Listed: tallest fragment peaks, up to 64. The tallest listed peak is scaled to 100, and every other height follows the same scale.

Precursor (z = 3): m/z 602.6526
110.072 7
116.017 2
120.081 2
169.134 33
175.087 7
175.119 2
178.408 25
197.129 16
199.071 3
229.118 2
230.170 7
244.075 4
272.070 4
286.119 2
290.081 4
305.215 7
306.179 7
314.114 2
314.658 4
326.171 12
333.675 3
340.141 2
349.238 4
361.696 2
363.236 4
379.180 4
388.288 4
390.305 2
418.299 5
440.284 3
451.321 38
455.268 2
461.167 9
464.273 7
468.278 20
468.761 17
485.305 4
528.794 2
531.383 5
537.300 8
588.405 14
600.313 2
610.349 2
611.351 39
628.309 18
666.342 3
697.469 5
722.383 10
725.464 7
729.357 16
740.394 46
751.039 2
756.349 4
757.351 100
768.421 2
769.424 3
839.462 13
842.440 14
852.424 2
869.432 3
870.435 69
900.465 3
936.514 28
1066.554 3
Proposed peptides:
- [TMTpro]-YC[Carbamidomethyl]ELPVEC[Carbamidomethyl]K[TMTpro] (99%)
Modified residues: a TMTpro tag on the N-terminus, carbamidomethylation on C2, carbamidomethylation on C8 and a TMTpro tag on K9; Formula: C67[13C]14H130N14[15N]4O23S2; Theoretical neutral mass: 1804.9349 Da; Explained intensity: 75%; Bond coverage: 8 of 8; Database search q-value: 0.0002
Peak assignments:
| m/z | ion |
|---|---|
| 169.134 | int. PV-CO |
| 197.129 | int. PV |
| 229.118 | int. VE |
| 272.070 | int. C[Carbamidomethyl]E-H2O |
| 290.081 | int. C[Carbamidomethyl]E |
| 305.215 | intact tag |
| 306.179 | y2++ |
| 326.171 | int. PVE |
| 361.696 | y3-H2O++ |
| 440.284 | a1+ |
| 451.321 | y1+ |
| 468.278 | b1+ |
| 468.761 | y5++ |
| 600.313 | a2+ |
| 611.351 | y2+ |
| 628.309 | b2+ |
| 722.383 | y3-H2O+ |
| 729.357 | a3+ |
| 740.394 | y3+ |
| 757.351 | b3+ |
| 839.462 | y4+ |
| 842.440 | a4+ |
| 852.424 | b4-H2O+ |
| 870.435 | b4+ |
| 936.514 | y5+ |
| 1066.554 | b6+ |

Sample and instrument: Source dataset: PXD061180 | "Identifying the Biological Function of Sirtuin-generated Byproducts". The sample was sourced from Homo sapiens. Digestion enzyme: trypsin. Setup: Orbitrap Fusion Lumos, HCD.